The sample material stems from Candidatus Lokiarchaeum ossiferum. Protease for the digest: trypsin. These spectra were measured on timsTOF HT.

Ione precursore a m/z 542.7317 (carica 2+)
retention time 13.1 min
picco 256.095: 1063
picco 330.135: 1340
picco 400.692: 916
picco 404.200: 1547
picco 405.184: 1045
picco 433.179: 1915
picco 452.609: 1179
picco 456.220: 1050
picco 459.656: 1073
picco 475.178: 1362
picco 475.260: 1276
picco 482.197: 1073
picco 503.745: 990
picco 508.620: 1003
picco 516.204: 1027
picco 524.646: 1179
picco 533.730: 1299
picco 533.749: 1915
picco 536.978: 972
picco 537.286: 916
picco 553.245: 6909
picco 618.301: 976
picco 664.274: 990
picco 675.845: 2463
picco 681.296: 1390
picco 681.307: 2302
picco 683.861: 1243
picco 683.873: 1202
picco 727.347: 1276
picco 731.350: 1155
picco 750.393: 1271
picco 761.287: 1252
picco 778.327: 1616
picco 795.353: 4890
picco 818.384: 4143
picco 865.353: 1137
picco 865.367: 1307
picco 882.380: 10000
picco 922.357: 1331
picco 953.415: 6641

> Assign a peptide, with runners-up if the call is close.
#1 MASNQMQM(+15.99)K (90%)
#2 MASNQM(+15.99)QMK (5%)
Too few site-determining ions to place the modification firmly.

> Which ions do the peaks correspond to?
882.380 = y7, 553.245 = y4, 953.415 = y8, 795.353 = y6, 818.384 = y7-CH4SO, 681.307 = y5, 433.179 = y7-NH3²⁺, 778.327 = y6-NH3, 533.730 = precursor-H2O²⁺, 731.350 = y6-CH4SO, 865.353 = y7-NH3, 405.184 = y3-NH3, 664.274 = y5-NH3

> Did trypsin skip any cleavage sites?
None were missed.

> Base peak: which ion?
The peak at m/z 882.380 belongs to y7, i.e. the last 7 residues (SNQMQMK), charge 1+.